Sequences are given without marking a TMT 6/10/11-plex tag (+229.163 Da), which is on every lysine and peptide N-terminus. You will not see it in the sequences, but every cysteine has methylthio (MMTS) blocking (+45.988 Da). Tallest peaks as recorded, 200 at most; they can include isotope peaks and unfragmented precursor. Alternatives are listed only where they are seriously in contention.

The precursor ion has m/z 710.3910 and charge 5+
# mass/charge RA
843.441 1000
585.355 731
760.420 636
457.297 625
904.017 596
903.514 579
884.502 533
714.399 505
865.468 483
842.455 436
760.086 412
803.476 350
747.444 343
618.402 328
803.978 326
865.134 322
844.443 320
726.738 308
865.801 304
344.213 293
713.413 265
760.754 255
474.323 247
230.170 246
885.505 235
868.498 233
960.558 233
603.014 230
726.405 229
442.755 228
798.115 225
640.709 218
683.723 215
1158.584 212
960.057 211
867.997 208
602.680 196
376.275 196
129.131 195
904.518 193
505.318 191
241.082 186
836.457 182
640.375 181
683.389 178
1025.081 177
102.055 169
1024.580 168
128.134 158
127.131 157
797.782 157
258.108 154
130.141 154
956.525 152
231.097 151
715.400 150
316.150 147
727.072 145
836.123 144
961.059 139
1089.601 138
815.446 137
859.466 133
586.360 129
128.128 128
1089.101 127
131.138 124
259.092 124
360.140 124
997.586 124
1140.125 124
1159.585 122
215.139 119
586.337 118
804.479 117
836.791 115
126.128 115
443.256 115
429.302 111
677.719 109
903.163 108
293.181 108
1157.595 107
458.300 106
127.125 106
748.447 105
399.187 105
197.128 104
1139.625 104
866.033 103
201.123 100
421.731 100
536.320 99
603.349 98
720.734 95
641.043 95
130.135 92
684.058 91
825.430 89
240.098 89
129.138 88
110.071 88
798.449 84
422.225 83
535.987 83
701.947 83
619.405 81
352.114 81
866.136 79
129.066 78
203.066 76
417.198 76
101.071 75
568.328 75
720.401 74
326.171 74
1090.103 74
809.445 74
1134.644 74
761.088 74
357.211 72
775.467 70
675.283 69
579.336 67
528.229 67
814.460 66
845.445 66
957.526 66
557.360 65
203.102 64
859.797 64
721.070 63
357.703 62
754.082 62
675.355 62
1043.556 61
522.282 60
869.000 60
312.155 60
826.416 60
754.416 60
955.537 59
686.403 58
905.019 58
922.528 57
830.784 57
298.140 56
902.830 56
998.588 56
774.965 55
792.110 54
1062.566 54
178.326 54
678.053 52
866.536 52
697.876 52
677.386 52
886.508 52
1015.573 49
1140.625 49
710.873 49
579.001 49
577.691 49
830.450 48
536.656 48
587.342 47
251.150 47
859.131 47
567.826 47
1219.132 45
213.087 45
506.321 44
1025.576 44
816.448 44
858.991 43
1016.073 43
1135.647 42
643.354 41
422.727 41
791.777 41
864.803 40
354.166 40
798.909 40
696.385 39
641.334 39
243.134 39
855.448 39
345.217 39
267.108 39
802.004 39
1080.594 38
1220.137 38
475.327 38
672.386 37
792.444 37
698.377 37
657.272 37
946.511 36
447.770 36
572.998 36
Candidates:
* NLQQ[+0.9840]EISDLTEQIAEGGKHIHELEK (confidence 70%)
* NLQQEISDLTEQ[+0.9840]IAEGGKHIHELEK (confidence 20%)
These differ only in where the modification sits.
Neutral mass: 3546.919 Da
Fragment ions (first sequence): {"376.28": "y1 +K", "505.32": "y2 +E", "618.40": "y3 +L", "747.44": "y4 +E", "884.50": "y5 +H", "442.76": "y5 2+", "997.59": "y6 +I", "1134.64": "y7 +H", "567.83": "y7 2+", "774.97": "y9 2+ +GK", "803.48": "y10 2+ +G", "535.99": "y10 3+", "868.00": "y11 2+ +E", "579.00": "y11 3+", "903.51": "y12 2+ +A", "602.68": "y12 3+", "960.06": "y13 2+ +I", "640.38": "y13 3+", "864.80": "y19 3+", "344.21": "b1 +N", "457.30": "b2 +L", "585.36": "b3 +Q", "714.40": "b4 +Q[+0.9840]", "843.44": "b5 +E", "956.53": "b6 +I", "1043.56": "b7 +S", "1158.58": "b8 +D", "858.99": "y11-H2O 2+", "1015.57": "y14-NH3 2+", "568.33": "b3-NH3", "696.39": "b4-H2O", "825.43": "b5-H2O", "826.42": "b5-NH3", "429.30": "a2", "557.36": "a3", "686.40": "a4", "815.45": "a5", "197.13": "int LT-H2O", "201.12": "int IS", "203.07": "int SD", "203.10": "int TE-CO", "213.09": "int TE-H2O", "215.14": "int LT", "231.10": "int TE", "241.08": "int Q[+0.9840]E-H2O", "243.13": "int EI", "251.15": "int HI", "258.11": "int QQ[+0.9840]", "259.09": "int Q[+0.9840]E", "267.11": "int HE", "298.14": "int ISD-H2O", "316.15": "int ISD", "417.20": "int SDLT", "101.07": "Imm-Q", "102.06": "Imm-E", "110.07": "Imm-H", "230.17": "tag ion", "126.13": "reporter", "127.13": "reporter", "127.13": "reporter", "128.13": "reporter", "128.13": "reporter", "129.13": "reporter", "129.14": "reporter", "130.14": "reporter", "130.14": "reporter", "131.14": "reporter", "345.22": "b1 M+1", "443.26": "y5 2+ M+1", "458.30": "b2 M+1", "506.32": "y2 M+1", "536.32": "y10 3+ M+1", "536.66": "y10 3+ M+2", "579.34": "y11 3+ M+1", "586.36": "b3 M+1", "603.01": "y12 3+ M+1", "603.35": "y12 3+ M+2", "619.41": "y3 M+1", "640.71": "y13 3+ M+1", "641.04": "y13 3+ M+2", "715.40": "b4 M+1", "748.45": "y4 M+1", "775.47": "y9 2+ M+1", "803.98": "y10 2+ M+1", "804.48": "y10 2+ M+2", "816.45": "a5 M+1", "844.44": "b5 M+1", "845.45": "b5 M+2", "868.50": "y11 2+ M+1", "869.00": "y11 2+ M+2", "885.51": "y5 M+1", "886.51": "y5 M+2", "904.02": "y12 2+ M+1", "904.52": "y12 2+ M+2", "905.02": "y12 2+ M+3", "957.53": "b6 M+1", "960.56": "y13 2+ M+1", "961.06": "y13 2+ M+2", "998.59": "y6 M+1", "1016.07": "y14-NH3 2+ M+1", "1135.65": "y7 M+1", "1159.59": "b8 M+1"}

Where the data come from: The material is from Mus musculus. Recorded for this sample: strain: C57BL/6J; material: quadriceps muscle; extract: TiO2 phosphopeptide enrichment (acetyl-lysine flow-through); sex: female; mixed groups: young, aged, aged + Corylin, pooled reference. Enzyme: trypsin. The mass spectrometer was Orbitrap Fusion Lumos.